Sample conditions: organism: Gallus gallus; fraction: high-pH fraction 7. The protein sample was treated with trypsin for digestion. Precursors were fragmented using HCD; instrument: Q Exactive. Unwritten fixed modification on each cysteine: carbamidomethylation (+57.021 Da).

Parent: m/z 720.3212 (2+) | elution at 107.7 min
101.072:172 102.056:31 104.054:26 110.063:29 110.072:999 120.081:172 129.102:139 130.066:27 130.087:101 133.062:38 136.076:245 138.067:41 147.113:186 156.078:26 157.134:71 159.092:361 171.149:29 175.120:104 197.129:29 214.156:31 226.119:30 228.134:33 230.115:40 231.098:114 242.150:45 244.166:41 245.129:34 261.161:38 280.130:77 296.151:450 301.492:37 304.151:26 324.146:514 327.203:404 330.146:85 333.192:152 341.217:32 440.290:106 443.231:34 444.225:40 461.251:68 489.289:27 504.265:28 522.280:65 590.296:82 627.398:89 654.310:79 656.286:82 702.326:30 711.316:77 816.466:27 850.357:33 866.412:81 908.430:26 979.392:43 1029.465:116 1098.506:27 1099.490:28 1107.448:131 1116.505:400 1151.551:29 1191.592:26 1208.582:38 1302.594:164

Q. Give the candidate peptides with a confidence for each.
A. HWSYFEEQWK (99%)

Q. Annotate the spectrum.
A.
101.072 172 imm. Q
102.056 31 imm. E
104.054 26 unassigned
110.063 29 unassigned
110.072 999 imm. H
120.081 172 imm. F
129.102 139 y1-H2O+
130.066 27 unassigned
130.087 101 y1-NH3+
133.062 38 unassigned
136.076 245 imm. Y
138.067 41 unassigned
147.113 186 y1+
156.078 26 unassigned
157.134 71 unassigned
159.092 361 imm. W
171.149 29 unassigned
175.120 104 unassigned
197.129 29 unassigned
214.156 31 unassigned
226.119 30 unassigned
228.134 33 unassigned
230.115 40 unassigned
231.098 114 unassigned
242.150 45 unassigned
244.166 41 unassigned
245.129 34 unassigned
261.161 38 unassigned
280.130 77 unassigned
296.151 450 a2+
301.492 37 unassigned
304.151 26 unassigned
324.146 514 b2+
327.203 404 unassigned
330.146 85 unassigned
333.192 152 y2+
341.217 32 unassigned
440.290 106 unassigned
443.231 34 unassigned
444.225 40 y3-NH3+
461.251 68 y3+
489.289 27 unassigned
504.265 28 unassigned
522.280 65 unassigned
590.296 82 y4+
627.398 89 unassigned
654.310 79 unassigned
656.286 82 unassigned
702.326 30 unassigned
711.316 77 parent-H2O++
816.466 27 unassigned
850.357 33 b6+
866.412 81 y6+
908.430 26 unassigned
979.392 43 b7+
1029.465 116 y7+
1098.506 27 y8-H2O+
1099.490 28 y8-NH3+
1107.448 131 b8+
1116.505 400 y8+
1151.551 29 unassigned
1191.592 26 unassigned
1208.582 38 unassigned
1302.594 164 y9+

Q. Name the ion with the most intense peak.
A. m/z 110.072 is due to imm. H, that is, the immonium ion of histidine.

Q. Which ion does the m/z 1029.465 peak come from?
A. The m/z 1029.465 peak is y7+, meaning the last 7 residues (YFEEQWK), charge 1+.

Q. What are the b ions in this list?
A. b2, b6, b7 and b8.